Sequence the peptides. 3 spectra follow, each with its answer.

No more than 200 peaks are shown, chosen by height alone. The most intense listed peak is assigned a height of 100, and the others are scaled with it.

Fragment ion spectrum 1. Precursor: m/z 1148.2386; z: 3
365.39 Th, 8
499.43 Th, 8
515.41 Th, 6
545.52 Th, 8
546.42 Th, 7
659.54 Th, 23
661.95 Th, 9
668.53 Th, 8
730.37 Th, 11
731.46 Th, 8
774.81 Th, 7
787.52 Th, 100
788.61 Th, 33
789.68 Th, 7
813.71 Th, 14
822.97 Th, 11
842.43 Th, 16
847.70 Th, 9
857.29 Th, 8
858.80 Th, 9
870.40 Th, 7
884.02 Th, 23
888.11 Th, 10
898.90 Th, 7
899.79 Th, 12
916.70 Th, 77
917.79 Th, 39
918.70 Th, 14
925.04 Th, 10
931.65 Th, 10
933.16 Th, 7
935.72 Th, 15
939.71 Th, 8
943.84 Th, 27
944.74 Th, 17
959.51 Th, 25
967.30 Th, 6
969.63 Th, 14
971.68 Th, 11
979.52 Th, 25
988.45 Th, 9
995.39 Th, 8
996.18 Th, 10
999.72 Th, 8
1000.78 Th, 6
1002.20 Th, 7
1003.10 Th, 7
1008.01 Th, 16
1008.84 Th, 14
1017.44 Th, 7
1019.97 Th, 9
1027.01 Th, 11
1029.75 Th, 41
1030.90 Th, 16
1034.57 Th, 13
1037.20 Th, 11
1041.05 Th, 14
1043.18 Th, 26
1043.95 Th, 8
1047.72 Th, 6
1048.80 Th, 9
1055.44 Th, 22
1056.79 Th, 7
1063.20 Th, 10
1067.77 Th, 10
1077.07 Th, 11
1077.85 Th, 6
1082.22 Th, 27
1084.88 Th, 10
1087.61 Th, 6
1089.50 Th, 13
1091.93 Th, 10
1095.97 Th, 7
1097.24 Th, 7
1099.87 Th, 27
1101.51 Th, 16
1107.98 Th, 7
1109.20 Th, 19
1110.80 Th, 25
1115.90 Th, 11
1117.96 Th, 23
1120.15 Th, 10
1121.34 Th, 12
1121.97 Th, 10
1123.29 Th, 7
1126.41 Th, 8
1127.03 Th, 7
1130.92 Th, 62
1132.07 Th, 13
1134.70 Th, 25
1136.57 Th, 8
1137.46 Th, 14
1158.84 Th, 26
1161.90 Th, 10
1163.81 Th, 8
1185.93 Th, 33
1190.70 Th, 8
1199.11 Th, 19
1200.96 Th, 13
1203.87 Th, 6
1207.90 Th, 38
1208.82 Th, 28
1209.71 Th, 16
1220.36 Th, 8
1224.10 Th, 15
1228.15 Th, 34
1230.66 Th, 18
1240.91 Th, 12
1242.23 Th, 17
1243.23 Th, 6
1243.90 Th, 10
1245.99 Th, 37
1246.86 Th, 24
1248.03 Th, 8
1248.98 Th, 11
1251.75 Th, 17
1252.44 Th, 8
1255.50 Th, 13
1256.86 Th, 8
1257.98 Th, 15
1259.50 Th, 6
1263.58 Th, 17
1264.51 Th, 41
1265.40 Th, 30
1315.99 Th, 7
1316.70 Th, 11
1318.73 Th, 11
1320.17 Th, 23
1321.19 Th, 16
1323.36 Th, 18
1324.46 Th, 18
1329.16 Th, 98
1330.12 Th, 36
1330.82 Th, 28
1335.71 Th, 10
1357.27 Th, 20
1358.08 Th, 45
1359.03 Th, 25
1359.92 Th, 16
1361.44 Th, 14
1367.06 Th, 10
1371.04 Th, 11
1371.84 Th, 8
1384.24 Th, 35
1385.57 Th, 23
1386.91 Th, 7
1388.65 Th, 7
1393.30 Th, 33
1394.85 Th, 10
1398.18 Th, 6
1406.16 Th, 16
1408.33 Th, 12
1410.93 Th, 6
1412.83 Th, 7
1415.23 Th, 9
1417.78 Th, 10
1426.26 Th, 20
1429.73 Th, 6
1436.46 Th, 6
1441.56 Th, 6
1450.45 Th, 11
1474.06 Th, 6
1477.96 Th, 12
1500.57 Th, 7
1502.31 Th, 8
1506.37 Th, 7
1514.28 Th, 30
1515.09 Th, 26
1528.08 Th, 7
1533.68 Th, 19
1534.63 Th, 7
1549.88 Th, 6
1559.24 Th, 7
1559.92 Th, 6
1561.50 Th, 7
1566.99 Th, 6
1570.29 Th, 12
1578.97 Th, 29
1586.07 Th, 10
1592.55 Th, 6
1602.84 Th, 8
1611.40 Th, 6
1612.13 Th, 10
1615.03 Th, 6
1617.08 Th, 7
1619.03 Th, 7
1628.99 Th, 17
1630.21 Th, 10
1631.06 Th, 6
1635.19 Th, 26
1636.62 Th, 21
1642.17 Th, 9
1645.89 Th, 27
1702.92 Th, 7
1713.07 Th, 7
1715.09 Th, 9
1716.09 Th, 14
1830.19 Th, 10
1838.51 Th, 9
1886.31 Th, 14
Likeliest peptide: IQKEEGQEPDAFELTVAQALSELEGANQELR
Assignment confidence: very strong, 99%
Other candidates: nothing close
PTMs: none
Precursor mass error: +1.2 ppm
Assigned peaks: 545.52 is y4, 659.54 is y5, 787.52 is y7, 916.70 is y8, 1029.75 is y9, 1158.84 is y10, 1245.99 is y11, 1628.99 is y15, 971.68 is y18²⁺, 1315.99 is y24²⁺, 1408.33 is y26²⁺, 499.43 is b4, 813.71 is b7, 1615.03 is b14, 1716.09 is b15, 858.80 is b15²⁺, 943.84 is b17²⁺, 1043.18 is b19²⁺, 1099.87 is b20²⁺, 1207.90 is b22²⁺, 1264.51 is b23²⁺, 1357.27 is b25²⁺, 1635.19 is b30²⁺, 668.53 is b6-NH3, 788.61 is y7+i, 917.79 is y8+i, 1030.90 is y9+i, 1246.86 is y11+i

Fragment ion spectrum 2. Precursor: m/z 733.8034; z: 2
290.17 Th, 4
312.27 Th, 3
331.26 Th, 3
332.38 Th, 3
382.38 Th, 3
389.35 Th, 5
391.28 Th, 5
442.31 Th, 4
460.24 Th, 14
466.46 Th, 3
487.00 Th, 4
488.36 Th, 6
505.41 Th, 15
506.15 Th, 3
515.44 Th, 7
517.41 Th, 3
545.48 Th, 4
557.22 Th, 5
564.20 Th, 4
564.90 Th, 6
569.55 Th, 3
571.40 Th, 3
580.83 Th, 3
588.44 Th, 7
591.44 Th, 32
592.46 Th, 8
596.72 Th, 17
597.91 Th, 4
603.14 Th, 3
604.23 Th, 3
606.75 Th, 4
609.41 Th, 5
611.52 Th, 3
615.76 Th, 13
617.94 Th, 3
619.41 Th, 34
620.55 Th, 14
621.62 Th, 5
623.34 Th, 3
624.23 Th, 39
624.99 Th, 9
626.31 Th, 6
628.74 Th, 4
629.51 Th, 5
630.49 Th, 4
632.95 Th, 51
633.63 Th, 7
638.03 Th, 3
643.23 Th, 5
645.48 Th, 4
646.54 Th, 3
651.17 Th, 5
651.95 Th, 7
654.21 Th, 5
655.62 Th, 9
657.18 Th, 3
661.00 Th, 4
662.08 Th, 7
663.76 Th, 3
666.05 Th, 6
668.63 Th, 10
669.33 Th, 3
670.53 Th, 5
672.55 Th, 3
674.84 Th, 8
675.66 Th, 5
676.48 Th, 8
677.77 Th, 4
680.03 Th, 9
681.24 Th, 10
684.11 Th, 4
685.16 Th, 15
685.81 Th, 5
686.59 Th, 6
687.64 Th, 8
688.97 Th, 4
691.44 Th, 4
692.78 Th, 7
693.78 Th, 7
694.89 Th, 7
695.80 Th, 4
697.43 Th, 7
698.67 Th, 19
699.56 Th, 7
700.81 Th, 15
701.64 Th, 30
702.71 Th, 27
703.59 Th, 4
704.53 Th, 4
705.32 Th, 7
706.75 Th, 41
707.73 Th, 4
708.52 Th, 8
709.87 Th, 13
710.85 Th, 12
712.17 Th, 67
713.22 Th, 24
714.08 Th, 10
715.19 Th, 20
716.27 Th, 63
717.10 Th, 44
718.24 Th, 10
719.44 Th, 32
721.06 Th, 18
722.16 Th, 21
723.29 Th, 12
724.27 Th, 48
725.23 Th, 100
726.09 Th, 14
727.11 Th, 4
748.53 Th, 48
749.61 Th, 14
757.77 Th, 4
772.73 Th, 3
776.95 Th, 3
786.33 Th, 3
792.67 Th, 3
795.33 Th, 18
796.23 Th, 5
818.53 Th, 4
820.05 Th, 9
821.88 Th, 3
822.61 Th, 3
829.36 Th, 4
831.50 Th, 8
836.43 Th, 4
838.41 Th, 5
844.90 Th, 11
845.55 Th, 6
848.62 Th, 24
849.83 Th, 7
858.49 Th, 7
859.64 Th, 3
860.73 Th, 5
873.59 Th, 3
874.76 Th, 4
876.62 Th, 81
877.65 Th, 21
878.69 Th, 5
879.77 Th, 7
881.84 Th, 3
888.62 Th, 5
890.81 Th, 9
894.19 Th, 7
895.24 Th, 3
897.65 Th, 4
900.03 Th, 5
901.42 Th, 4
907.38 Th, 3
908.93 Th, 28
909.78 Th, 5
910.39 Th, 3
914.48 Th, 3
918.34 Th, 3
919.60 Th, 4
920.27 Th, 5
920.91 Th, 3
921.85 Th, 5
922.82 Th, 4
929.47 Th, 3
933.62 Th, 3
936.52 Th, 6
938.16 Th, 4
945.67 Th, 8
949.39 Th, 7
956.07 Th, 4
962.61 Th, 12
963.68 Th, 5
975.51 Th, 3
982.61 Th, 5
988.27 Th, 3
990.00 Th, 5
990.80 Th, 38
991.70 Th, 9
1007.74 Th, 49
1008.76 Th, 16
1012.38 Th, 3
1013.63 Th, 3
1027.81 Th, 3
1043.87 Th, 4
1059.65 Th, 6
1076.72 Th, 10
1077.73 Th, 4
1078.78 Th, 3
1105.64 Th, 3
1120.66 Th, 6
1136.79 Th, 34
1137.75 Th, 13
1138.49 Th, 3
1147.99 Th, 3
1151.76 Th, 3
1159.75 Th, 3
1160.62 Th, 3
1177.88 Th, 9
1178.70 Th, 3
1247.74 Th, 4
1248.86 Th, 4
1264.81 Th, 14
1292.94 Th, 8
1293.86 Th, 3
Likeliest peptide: AMQEMQENNTDR
Assignment confidence: very strong, 99%
Other candidates: nothing close
PTMs: none
Precursor mass error: -0.2 ppm
Assigned peaks: 505.41 is y4, 619.41 is y5, 748.53 is y6, 876.62 is y7, 1007.74 is y8, 1136.79 is y9, 1264.81 is y10, 632.95 is y10²⁺, 698.67 is y11²⁺, 331.26 is b3, 460.24 is b4, 591.44 is b5, 719.44 is b6, 848.62 is b7, 962.61 is b8, 1076.72 is b9, 725.23 is p-H2O²⁺, 592.46 is b5+i, 620.55 is y5+i, 749.61 is y6+i, 877.65 is y7+i, 963.68 is b8+i, 1008.76 is y8+i, 1077.73 is b9+i, 1137.75 is y9+i

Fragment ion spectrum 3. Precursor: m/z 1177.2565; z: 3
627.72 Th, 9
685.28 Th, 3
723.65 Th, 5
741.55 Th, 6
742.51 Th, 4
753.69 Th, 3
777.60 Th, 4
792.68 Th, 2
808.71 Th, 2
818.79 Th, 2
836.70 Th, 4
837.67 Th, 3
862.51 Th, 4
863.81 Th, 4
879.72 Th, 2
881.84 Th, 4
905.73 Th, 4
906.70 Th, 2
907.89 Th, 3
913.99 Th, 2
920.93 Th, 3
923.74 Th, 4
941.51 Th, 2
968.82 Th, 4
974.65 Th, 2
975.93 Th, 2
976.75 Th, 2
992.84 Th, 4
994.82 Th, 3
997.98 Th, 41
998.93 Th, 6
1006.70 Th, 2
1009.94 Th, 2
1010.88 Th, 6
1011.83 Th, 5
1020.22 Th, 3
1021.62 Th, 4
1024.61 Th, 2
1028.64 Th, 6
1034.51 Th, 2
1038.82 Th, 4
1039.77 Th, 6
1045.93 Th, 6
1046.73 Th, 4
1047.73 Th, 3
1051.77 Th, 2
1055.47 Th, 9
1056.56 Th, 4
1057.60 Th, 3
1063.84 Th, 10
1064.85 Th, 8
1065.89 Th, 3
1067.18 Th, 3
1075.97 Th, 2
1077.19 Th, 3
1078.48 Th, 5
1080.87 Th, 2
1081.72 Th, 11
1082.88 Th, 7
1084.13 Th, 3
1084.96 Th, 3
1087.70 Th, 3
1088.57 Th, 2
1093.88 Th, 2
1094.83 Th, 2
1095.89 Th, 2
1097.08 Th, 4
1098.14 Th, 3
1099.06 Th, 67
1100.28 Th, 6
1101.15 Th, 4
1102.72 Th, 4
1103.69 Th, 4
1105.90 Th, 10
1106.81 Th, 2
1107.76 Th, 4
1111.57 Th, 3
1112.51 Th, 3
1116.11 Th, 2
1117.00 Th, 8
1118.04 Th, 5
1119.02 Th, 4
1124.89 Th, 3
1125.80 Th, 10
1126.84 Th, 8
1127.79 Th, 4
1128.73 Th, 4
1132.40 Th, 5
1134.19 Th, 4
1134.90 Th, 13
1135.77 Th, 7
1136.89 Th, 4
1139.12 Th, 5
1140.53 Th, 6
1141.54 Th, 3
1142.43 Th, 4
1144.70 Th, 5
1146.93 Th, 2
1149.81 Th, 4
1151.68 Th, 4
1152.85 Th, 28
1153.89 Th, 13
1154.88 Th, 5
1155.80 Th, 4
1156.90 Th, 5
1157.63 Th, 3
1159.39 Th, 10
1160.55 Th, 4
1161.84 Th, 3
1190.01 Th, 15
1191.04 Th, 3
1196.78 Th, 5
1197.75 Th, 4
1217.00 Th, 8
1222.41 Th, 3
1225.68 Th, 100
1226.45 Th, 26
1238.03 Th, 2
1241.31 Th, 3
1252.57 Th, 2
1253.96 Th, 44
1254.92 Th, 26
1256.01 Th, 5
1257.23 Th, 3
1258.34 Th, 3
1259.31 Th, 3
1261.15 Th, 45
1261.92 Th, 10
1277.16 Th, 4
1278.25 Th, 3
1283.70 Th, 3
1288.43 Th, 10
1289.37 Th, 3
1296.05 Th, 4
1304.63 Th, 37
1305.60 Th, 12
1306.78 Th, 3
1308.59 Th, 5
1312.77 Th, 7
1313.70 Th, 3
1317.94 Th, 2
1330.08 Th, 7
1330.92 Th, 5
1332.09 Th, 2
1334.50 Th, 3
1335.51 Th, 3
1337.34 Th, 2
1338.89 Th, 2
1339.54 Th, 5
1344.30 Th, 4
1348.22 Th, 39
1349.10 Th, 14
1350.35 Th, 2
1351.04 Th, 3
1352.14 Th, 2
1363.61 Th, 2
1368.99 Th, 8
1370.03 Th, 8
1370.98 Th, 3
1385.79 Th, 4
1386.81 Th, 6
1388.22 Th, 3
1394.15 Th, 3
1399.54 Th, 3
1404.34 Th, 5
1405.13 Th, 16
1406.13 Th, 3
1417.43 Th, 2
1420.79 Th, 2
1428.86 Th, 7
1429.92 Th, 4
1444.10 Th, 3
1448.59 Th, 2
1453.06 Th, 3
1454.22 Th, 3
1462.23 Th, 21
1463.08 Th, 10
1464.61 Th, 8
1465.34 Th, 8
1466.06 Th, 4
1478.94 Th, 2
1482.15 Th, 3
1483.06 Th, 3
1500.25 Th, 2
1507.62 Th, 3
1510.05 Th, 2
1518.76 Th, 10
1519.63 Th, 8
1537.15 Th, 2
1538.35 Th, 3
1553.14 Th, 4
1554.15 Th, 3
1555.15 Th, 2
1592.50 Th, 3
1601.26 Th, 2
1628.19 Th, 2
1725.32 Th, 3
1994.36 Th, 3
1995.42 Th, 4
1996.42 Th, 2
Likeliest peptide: YLAFLDLSSAAPATDPATGDAIDPFQQHLTNLR
Assignment confidence: strong, 90%
Other candidates: nothing close
PTMs: none
Precursor mass error: -1.4 ppm
Assigned peaks: 753.69 is y6, 1156.90 is y9, 1253.96 is y10, 1368.99 is y11, 997.98 is y18²⁺, 1055.47 is y19²⁺, 1105.90 is y20²⁺, 1190.01 is y22²⁺, 1304.63 is y25²⁺, 723.65 is b6, 836.70 is b7, 1152.85 is b11, 1063.84 is b10-H2O, 1134.90 is b11-H2O, 1081.72 is b10 or b22²⁺, 1064.85 is b10-H2O+i, 1135.77 is b11-H2O+i, 1153.89 is b11+i, 1254.92 is y10+i, 1370.03 is y11+i

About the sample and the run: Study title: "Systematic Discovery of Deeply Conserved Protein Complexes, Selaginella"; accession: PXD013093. In terms of species, the sample is from Selaginella moellendorffii. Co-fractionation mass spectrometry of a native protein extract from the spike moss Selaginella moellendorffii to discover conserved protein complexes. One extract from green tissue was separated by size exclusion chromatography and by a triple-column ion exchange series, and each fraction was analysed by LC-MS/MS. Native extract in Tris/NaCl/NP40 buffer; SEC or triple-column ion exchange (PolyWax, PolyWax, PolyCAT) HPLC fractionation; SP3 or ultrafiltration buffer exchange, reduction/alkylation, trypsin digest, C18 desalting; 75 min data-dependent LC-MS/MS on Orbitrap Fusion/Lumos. Enzymatic digestion was performed using trypsin. Run on Orbitrap Fusion Lumos. Expect fragment mass errors of up to 0.5 m/z.